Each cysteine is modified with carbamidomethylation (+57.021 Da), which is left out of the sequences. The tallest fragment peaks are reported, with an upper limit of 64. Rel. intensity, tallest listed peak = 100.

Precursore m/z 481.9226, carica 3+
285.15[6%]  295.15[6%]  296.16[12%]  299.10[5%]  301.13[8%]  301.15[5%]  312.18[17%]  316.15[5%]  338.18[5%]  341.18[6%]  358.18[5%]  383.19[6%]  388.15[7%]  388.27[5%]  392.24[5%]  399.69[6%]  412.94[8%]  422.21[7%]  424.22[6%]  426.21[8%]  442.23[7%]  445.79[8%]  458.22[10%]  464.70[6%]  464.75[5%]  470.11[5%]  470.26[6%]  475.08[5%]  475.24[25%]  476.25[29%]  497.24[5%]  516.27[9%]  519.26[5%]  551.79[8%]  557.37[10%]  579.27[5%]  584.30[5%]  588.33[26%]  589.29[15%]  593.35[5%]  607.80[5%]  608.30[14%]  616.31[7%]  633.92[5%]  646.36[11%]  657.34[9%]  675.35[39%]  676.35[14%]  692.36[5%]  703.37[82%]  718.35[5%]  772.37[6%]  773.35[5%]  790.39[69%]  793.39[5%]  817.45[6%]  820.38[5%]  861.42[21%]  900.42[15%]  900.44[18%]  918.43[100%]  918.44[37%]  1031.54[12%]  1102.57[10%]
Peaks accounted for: [(790.39, "y6"), (675.35, "y5"), (918.44, "y8"), (476.25, "precursor-NH3^3"), (588.33, "y4"), (475.24, "y3"), (861.42, "y7"), (900.44, "y8-H2O"), (312.18, "y2"), (1031.54, "y9"), (458.22, "y3-NH3"), (1102.57, "y10"), (516.27, "y9^2"), (657.34, "y5-H2O"), (301.13, "YH internal"), (551.79, "y10^2"), (616.31, "y11^2"), (422.21, "y7-H2O^2"), (772.37, "y6-H2O"), (295.15, "y2-NH3"), (607.80, "y11-NH3^2"), (316.15, "DSL internal"), (338.18, "y5^2")]
Proposed sequence: LVEALGADSLYHR (confidence 0.99)
Elemental formula: C64H102N18O20
Calculated mass: 1442.7518 Da
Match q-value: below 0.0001
Protein: Ceramide hydroxylase (cerH, A0A0H3C677)
Location: 309-321
Order not fixed by the main ion series: L1-V2, H12-R13

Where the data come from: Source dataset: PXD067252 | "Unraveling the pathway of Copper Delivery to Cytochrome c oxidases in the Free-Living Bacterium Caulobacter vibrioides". The sample under study is from Caulobacter vibrioides NA1000. Conditions of this sample: strain: NA1000; material: whole cells. Cleaved with trypsin. Spectra were acquired on timsTOF Pro.